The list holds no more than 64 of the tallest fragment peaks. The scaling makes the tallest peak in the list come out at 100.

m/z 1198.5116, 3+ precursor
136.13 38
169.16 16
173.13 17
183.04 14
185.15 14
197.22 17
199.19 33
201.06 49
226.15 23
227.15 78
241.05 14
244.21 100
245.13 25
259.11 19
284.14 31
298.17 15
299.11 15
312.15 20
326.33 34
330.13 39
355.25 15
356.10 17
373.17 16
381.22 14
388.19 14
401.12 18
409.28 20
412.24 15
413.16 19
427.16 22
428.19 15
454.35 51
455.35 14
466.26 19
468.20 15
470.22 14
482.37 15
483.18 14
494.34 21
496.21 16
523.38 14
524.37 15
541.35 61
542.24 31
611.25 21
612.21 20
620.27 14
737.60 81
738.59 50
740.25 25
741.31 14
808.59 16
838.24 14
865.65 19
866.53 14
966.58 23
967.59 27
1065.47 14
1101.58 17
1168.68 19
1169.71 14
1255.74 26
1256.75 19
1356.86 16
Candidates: unknown

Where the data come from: Material from Mus musculus was analysed. MS used: Orbitrap Fusion Lumos. Fragment m/z values are accurate only to about 0.5.